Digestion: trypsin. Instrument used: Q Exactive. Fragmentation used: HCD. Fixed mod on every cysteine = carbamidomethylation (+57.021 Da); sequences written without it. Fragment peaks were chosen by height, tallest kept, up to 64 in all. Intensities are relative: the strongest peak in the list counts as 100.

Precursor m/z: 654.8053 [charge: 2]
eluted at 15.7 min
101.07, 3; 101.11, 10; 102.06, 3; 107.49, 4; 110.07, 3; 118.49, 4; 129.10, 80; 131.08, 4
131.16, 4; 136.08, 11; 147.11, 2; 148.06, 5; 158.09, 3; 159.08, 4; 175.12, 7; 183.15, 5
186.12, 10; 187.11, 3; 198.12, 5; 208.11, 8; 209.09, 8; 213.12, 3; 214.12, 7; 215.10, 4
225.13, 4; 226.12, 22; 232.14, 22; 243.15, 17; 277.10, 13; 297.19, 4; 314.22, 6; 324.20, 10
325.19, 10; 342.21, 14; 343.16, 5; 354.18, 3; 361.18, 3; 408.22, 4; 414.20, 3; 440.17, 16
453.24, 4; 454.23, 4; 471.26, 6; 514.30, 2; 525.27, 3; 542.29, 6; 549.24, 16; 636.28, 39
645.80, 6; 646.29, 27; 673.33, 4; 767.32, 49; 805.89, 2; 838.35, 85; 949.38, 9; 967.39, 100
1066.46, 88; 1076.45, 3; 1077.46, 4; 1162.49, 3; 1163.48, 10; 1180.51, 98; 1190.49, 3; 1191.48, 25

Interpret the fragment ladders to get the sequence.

The precursor ion at m/z 654.8053 carries charge 2+, so its neutral mass is 1307.596 Da.

Starting from water plus a proton (19.018), the y series reads from the C-terminus:
y1 175.12: +156.10 = R
y2 232.14: +57.02 = G
y3 361.18: +129.04 = E
y5 549.24: +188.06 = a gap that fits G + M, or S + T (order open)
y6 636.28: +87.04 = S
y7 767.32: +131.04 = M
y8 838.35: +71.03 = A
y9 967.39: +129.04 = E
y10 1066.46: +99.07 = V
y11 1180.51: +114.05 = N
The whole peptide (MH+) lies 128.09 above the last y ion, matching K

We read the b series from the N-terminus, starting from a proton (1.007):
b2 243.15: +242.14 = a gap that fits E + L/I, or K + N (order open)
b3 342.21: +99.06 = V
b4 471.26: +129.05 = E
b5 542.29: +71.03 = A
b6 673.33: +131.04 = M
b? 1077.46: +404.13 = an unresolved gap
Difference between MH+ less water and the last b ion: 213.13 = a gap that fits G + R (order open)

The steps fix KNVEAMS(188.06 Da)EGR, where a mass stands for residues that they leave open.

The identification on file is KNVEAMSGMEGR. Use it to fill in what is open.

Gap 188.06 -> GM (188.062)
Whole peptide: calculated 1307.596 Da, measured 1307.596.

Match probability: 99%
Peak labels:
mz,ion
101.11,a1
102.06,Imm-E
158.09,y1-NH3
175.12,y1
186.12,int NV-CO
214.12,int NV
225.13,b2-H2O
226.12,b2-NH3
232.14,y2
243.15,b2
314.22,a3
324.20,b3-H2O
325.19,b3-NH3
342.21,b3
343.16,int NVE
361.18,y3
414.20,int NVEA
453.24,b4-H2O
454.23,b4-NH3
471.26,b4
514.30,a5
525.27,b5-NH3
542.29,b5
549.24,y5
636.28,y6
645.80,precursor-H2O++
646.29,precursor-NH3++
673.33,b6
767.32,y7
838.35,y8
949.38,y9-H2O
967.39,y9
1066.46,y10
1077.46,b10
1162.49,y11-H2O
1163.48,y11-NH3
1180.51,y11